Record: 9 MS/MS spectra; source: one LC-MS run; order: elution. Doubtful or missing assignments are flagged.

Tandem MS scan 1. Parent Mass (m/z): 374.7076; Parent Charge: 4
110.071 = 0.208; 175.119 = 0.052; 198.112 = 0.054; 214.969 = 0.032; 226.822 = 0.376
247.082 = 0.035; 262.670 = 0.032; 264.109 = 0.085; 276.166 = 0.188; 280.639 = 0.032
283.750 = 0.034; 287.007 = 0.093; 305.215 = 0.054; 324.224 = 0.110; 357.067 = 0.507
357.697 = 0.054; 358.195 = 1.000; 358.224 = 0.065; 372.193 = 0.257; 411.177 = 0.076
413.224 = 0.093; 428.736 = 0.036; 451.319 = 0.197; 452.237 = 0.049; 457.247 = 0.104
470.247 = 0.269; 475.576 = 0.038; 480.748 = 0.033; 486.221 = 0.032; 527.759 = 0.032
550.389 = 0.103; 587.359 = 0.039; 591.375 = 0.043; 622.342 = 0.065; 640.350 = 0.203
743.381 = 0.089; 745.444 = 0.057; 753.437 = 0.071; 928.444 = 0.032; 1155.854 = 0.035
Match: (+304.21)-FD(-18.01)GHIGIGHTR
ID confidence: highly likely, 85%
Modified residues: a TMTpro tag on the N-terminus and dehydration on D2
Molecular formula: C61[13C]7H103N19[15N]2O17
Backbone bonds with an ion: 7 of 10
Assignments: 175.12 is y1, 276.17 is y2, 413.22 is y3, 470.25 is y4, 640.35 is y6, 753.44 is y7, 743.38 is b4, 372.19 is b4^2, 428.74 is b5^2, 457.25 is b6^2, 198.11 is y3-H2O^2, 452.24 is y4-H2O, 622.34 is y6-H2O, 110.07 is imm. H, 305.22 is cleaved tag

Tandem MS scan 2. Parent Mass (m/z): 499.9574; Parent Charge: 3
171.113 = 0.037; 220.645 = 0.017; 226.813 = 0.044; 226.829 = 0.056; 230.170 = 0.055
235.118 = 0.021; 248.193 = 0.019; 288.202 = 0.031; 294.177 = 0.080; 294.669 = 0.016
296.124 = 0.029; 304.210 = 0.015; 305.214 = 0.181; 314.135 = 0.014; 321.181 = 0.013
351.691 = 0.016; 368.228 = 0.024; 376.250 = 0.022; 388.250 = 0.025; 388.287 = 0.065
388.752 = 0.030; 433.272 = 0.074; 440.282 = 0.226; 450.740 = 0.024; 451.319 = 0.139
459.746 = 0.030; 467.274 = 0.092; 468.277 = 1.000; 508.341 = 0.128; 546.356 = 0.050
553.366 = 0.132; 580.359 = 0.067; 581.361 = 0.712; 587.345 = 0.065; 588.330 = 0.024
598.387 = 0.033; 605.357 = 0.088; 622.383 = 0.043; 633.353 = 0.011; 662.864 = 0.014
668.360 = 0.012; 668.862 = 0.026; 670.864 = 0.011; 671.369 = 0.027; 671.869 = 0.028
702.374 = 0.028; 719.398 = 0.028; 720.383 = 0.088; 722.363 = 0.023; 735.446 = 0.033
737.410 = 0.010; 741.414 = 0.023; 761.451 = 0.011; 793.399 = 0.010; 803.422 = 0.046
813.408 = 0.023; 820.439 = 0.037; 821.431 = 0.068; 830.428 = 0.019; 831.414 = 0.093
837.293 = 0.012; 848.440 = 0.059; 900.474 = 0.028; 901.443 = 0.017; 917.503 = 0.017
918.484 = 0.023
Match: (+304.21)-YLPT(-18.01)DNGK(+304.21)
ID confidence: more likely than not, 70%
Alternative assignments: (+304.21)-YLPTD(-18.01)NGK(+304.21) [less likely, 15%]
Assignments for the first candidate: 451.32 is y1, 508.34 is y2, 622.38 is y3, 737.41 is y4, 917.50 is y6, 468.28 is b1, 581.36 is b2, 761.45 is b4, 605.36 is y3-NH3, 719.40 is y4-H2O, 720.38 is y4-NH3, 803.42 is y5-NH3, 900.47 is y6-NH3, 450.74 is y6-NH3^2, 440.28 is a1, 553.37 is a2, 296.12 is int PT(-18.01)D, 305.21 is cleaved tag

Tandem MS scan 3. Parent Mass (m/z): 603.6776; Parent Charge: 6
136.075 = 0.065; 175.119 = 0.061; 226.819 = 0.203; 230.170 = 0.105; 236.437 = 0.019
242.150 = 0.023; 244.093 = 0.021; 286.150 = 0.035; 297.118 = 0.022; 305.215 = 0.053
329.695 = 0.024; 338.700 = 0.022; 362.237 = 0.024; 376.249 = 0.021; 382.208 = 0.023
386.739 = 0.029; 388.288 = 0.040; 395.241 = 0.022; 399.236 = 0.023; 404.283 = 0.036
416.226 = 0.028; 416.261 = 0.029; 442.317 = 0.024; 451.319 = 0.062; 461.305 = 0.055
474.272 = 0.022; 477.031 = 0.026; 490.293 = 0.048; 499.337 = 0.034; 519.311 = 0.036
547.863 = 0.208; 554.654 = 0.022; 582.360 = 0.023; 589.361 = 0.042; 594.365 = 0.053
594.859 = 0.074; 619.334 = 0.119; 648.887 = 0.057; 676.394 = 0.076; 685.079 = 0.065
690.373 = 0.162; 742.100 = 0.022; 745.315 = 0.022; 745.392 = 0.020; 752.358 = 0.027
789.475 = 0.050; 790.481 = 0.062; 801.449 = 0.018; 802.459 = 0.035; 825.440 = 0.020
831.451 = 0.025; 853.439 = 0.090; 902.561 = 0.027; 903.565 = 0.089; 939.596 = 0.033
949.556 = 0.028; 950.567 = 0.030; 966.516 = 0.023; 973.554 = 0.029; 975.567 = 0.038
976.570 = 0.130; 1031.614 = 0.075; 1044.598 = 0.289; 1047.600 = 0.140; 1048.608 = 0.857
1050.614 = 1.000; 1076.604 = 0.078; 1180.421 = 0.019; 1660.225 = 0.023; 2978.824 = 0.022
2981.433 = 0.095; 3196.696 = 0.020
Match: (+304.21)-ANEAYLQGQLGNPK(+304.21)GEDQPNK(+304.21)K(+304.21) via the M+1 peak
ID confidence: almost certain, 98%
Modified residues: a TMTpro tag on the N-terminus, a TMTpro tag on K14, a TMTpro tag on K21 and a TMTpro tag on K22
Molecular formula: C134[13C]28H263N35[15N]8O48
Backbone bonds with an ion: 12 of 21
Assignments: 451.32 is y1, 442.32 is y2^2, 499.34 is y3^2, 547.86 is y4^2, 685.08 is y10^3, 742.10 is y12^3, 376.25 is b1, 490.29 is b2, 619.33 is b3, 690.37 is b4, 853.44 is b5, 966.52 is b6, 825.44 is a5, 136.08 is imm. Y, 305.22 is cleaved tag

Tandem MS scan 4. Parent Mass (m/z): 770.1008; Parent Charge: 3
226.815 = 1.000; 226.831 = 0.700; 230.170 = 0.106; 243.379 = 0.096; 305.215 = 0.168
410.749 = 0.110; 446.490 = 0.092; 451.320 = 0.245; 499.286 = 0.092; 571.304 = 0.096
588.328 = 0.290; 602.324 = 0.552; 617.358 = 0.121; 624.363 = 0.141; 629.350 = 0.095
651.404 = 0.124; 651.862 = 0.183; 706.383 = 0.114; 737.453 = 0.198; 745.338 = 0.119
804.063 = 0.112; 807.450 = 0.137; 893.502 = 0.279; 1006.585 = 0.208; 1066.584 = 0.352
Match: (+304.21)-GYVLTNNHVINQAQ(+0.98)K(+304.21)
ID confidence: highly likely, 85%
Alternative assignments: (+304.21)-GYVLTNNHVIN(+0.98)QAQK(+304.21) [less likely, 5%]
Modified residues: a TMTpro tag on the N-terminus, deamidation on Q14 and a TMTpro tag on K15
Molecular formula: C90[13C]14H168N24[15N]4O30
Backbone bonds with an ion: 8 of 14
Assignments for the first candidate: 451.32 is y1, 651.40 is y3, 893.50 is y5, 1006.59 is y6, 624.36 is b3, 737.45 is b4, 1066.58 is b7, 602.32 is b8^2, 651.86 is b9^2, 305.22 is cleaved tag

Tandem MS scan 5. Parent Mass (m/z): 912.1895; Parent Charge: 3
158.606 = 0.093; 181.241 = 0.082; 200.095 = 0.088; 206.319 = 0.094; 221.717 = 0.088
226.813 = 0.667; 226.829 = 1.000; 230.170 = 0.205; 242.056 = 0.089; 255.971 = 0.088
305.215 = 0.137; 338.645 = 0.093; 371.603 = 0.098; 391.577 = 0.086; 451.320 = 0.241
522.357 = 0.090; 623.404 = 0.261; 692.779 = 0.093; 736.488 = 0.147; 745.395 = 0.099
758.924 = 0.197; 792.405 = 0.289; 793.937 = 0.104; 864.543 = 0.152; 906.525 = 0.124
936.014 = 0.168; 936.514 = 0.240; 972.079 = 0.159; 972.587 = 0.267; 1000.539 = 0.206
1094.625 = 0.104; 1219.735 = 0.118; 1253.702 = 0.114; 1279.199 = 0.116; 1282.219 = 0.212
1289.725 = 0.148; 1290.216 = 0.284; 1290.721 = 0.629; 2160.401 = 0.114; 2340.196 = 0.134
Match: (+304.21)-GSVEN(+0.98)GAYK(+304.21)AQGVQLTAK(+304.21)
ID confidence: highly likely, 85%
Modified residues: a TMTpro tag on the N-terminus, deamidation on N5, a TMTpro tag on K9 and a TMTpro tag on K18
Molecular formula: C102[13C]21H203N25[15N]6O37
Backbone bonds with an ion: 8 of 17
Assignments: 451.32 is y1, 522.36 is y2, 623.40 is y3, 736.49 is y4, 864.54 is y5, 1219.74 is y9, 972.08 is y13^2, 792.41 is b5, 793.94 is b10^2, 936.01 is b13^2, 305.22 is cleaved tag, 936.51 is b13^2+i, 972.59 is y13^2+i

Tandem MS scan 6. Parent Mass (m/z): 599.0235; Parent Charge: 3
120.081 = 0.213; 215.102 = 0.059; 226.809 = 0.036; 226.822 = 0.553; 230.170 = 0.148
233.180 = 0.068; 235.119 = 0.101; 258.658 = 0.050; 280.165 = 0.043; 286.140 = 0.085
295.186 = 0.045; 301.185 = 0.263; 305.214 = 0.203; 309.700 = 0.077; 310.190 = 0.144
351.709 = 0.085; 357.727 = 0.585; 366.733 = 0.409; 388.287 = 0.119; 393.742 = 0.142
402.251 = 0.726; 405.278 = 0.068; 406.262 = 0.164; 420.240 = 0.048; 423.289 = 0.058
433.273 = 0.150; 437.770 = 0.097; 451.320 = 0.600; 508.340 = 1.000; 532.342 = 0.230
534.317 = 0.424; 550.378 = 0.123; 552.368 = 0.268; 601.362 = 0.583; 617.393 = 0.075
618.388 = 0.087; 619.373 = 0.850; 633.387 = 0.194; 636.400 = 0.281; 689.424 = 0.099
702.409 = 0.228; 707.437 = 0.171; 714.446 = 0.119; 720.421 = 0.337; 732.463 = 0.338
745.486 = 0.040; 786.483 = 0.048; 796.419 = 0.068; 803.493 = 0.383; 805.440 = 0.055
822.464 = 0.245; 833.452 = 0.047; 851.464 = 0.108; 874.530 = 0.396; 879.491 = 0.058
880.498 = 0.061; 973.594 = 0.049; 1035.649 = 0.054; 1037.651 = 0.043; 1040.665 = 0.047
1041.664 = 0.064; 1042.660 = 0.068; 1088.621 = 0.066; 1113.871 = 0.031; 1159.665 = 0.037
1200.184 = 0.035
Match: (+304.21)-GAVSLAAVN(+0.98)AQGK(+304.21)
ID confidence: almost certain, 99%
Modified residues: a TMTpro tag on the N-terminus, deamidation on N9 and a TMTpro tag on K13
Molecular formula: C66[13C]14H137N17[15N]4O24
Backbone bonds with an ion: 11 of 12
Assignments: 451.32 is y1, 508.34 is y2, 636.40 is y3, 707.44 is y4, 822.46 is y5, 433.27 is b2, 532.34 is b3, 619.37 is b4, 732.46 is b5, 803.49 is b6, 874.53 is b7, 973.59 is b8, 1088.62 is b9, 1159.67 is b10, 618.39 is y3-H2O, 310.19 is y3-NH3^2, 689.42 is y4-H2O, 805.44 is y5-NH3, 601.36 is b4-H2O, 714.45 is b5-H2O, 405.28 is a2, 215.10 is int VN(+0.98), 286.14 is int AVN(+0.98), 305.21 is cleaved tag

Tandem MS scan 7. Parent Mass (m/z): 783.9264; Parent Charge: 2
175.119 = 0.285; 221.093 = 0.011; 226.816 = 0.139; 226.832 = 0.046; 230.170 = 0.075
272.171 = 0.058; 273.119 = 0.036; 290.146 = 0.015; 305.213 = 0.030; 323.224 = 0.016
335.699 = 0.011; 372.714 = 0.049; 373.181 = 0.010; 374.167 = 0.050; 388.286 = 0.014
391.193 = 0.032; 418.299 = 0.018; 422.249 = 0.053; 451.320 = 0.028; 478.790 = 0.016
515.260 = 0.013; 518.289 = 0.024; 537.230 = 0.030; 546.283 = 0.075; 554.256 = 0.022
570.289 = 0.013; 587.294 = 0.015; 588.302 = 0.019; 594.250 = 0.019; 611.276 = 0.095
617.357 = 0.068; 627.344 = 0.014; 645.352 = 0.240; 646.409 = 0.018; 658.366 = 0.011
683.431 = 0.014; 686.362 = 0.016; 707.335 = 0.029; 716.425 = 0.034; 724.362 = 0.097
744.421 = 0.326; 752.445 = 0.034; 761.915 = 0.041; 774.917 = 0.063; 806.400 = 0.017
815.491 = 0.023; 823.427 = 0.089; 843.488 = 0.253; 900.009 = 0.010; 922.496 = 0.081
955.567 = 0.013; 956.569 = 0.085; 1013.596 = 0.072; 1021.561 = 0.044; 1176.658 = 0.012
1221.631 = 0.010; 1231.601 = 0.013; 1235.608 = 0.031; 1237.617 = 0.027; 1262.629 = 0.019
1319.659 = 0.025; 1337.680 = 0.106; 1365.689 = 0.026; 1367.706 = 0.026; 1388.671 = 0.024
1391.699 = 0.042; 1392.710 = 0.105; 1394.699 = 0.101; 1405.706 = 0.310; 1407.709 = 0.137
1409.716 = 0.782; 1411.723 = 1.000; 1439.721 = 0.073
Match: (+304.21)-D(-18.01)GSVVVLGYTDR
ID confidence: about even, 55%
Alternative assignments: (+304.21)-DGS(-18.01)VVVLGYTDR [less likely, 30%]
Assignments for the first candidate: 175.12 is y1, 290.15 is y2, 391.19 is y3, 554.26 is y4, 611.28 is y5, 724.36 is y6, 823.43 is y7, 922.50 is y8, 1021.56 is y9, 546.28 is b3, 645.35 is b4, 744.42 is b5, 843.49 is b6, 956.57 is b7, 1013.60 is b8, 1176.66 is b9, 273.12 is y2-NH3, 373.18 is y3-H2O, 374.17 is y3-NH3, 537.23 is y4-NH3, 594.25 is y5-NH3, 707.34 is y6-NH3, 806.40 is y7-NH3, 627.34 is b4-H2O, 518.29 is a3, 617.36 is a4, 716.43 is a5, 815.49 is a6, 774.92 is precursor-H2O^2, 305.21 is cleaved tag

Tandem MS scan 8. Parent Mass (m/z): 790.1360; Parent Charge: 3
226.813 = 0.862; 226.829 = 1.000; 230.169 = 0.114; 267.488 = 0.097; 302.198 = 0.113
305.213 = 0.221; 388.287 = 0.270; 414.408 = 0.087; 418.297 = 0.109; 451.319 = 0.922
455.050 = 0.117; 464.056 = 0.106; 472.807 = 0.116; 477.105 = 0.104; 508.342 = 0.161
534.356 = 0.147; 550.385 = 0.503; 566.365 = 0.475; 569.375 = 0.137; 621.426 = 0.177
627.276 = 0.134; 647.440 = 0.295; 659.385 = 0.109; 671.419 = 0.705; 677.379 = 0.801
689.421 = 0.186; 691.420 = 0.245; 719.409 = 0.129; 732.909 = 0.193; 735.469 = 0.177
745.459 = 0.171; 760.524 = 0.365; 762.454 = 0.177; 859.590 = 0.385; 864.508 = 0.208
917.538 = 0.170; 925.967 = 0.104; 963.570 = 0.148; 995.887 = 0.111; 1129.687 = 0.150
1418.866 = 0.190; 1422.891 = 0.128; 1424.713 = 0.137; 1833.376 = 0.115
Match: K(+304.21)TLLVTTGSEAVENAVK(+304.21)
ID confidence: almost certain, 98%
Modified residues: a TMTpro tag on K1 and a TMTpro tag on K17
Molecular formula: C92[13C]14H184N22[15N]4O33
Backbone bonds with an ion: 10 of 16
Assignments: 451.32 is y1, 550.39 is y2, 621.43 is y3, 735.47 is y4, 864.51 is y5, 963.57 is y6, 534.36 is b2, 647.44 is b3, 760.52 is b4, 859.59 is b5, 659.39 is b10-NH3^2, 305.21 is cleaved tag

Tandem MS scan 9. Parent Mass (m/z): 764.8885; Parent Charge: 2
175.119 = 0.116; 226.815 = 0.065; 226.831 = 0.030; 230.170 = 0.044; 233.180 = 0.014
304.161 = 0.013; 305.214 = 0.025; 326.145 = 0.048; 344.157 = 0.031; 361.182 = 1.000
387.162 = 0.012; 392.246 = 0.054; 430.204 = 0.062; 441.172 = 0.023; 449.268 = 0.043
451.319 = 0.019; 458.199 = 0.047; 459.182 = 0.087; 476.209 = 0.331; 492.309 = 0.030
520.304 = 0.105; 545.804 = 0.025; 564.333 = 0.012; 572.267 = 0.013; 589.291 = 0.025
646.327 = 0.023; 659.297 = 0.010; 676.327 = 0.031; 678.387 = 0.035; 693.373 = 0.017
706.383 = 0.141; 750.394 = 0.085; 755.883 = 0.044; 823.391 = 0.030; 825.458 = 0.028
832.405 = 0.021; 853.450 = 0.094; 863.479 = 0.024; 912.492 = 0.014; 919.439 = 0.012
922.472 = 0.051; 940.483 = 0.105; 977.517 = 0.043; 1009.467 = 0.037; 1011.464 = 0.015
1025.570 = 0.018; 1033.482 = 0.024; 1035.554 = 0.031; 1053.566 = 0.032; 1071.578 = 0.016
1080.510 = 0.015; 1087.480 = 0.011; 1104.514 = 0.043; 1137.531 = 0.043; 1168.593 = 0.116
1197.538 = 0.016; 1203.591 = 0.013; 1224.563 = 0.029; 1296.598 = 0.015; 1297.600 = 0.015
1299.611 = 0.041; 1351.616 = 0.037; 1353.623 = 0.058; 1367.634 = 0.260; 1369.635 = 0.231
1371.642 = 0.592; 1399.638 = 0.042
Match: (+304.21)-SGAWFSIN(+0.98)GER
ID confidence: almost certain, 99%
Modified residues: a TMTpro tag on the N-terminus and deamidation on N8
Molecular formula: C62[13C]7H102N16[15N]2O21
Backbone bonds with an ion: 10 of 10
Assignments: 175.12 is y1, 304.16 is y2, 361.18 is y3, 476.21 is y4, 589.29 is y5, 676.33 is y6, 823.39 is y7, 1009.47 is y8, 1080.51 is y9, 1137.53 is y10, 392.25 is b1, 449.27 is b2, 520.30 is b3, 706.38 is b4, 853.45 is b5, 940.48 is b6, 1053.57 is b7, 1168.59 is b8, 344.16 is y3-NH3, 458.20 is y4-H2O, 459.18 is y4-NH3, 572.27 is y5-NH3, 659.30 is y6-NH3, 922.47 is b6-H2O, 1035.55 is b7-H2O, 492.31 is a3, 678.39 is a4, 825.46 is a5, 912.49 is a6, 1025.57 is a7, 755.88 is precursor-H2O^2, 305.21 is cleaved tag

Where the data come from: Proteolysis was carried out with trypsin. Note that the instrument was Orbitrap Fusion Lumos.